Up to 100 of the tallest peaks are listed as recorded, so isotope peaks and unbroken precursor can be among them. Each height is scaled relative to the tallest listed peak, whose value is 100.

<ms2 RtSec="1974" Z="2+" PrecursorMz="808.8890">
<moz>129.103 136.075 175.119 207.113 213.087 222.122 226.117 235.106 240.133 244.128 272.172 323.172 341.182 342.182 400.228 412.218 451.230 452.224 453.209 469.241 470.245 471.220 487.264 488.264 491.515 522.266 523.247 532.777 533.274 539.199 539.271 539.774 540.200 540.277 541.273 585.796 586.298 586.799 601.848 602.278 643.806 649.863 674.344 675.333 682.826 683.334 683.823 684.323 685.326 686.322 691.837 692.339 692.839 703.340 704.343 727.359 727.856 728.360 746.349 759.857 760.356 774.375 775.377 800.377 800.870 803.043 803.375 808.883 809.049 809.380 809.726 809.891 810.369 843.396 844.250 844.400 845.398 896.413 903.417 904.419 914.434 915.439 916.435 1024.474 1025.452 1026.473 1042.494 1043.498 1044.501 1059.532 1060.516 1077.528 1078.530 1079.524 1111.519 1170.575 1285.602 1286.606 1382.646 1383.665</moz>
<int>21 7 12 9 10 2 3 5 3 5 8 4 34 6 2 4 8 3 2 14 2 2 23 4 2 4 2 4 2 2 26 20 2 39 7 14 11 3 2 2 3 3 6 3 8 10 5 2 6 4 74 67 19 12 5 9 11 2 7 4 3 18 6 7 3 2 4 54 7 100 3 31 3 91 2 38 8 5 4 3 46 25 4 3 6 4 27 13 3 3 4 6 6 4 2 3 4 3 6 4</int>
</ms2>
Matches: {"YAPDKQAPGSDSQPR": 0.99}
Mods: none; Chemical formula: C68H105N21O25; Theoretical neutral mass: 1615.7590 Da; Precursor mass error: +2.7 ppm; Backbone bonds with an ion: 13 of 14; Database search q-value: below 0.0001
Assignments: y1 (175.119); y2 (272.172); y3 (400.228); y4 (487.264); y5 (602.278); y7 (746.349); y8 (843.396); y9 (914.434); y10 (1042.494); y11 (1170.575); y11 2+ (585.796); y12 (1285.602); y13 (1382.646); y13 2+ (691.837); y14 2+ (727.359); b2 (235.106); b6 (703.340); b7 (774.375); y9-H2O (896.413); y10-H2O (1024.474); y10-NH3 (1025.452); y13-H2O 2+ (682.826); y13-NH3 2+ (683.334); b6-H2O (685.326); a2 (207.113); p-NH3 2+ (800.377); p 2+ (808.883); internal PD (213.087); internal QP (226.117); internal DK (244.128); internal PDK (341.182); internal APDK (412.218); internal PDKQ (469.241); internal PDKQA (540.277); imm(Y) (136.075); internal PDK iso1 (342.182); internal PDKQ iso1 (470.245); y4 iso1 (488.264); y11 2+ iso1 (586.298); y11 2+ iso2 (586.799); y13 2+ iso1 (692.339); y13 2+ iso2 (692.839); b6 iso1 (704.343); y14 2+ iso1 (727.856); y14 2+ iso2 (728.360); b7 iso1 (775.377); p 2+ iso1 (809.380); y8 iso1 (844.400); y8 iso2 (845.398); y9 iso1 (915.439); y9 iso2 (916.435); y10 iso1 (1043.498); y10 iso2 (1044.501); y12 iso1 (1286.606)

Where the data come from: The study's record names Homo sapiens and Mus musculus. Digestion enzyme: trypsin. MS/MS acquired on Q Exactive.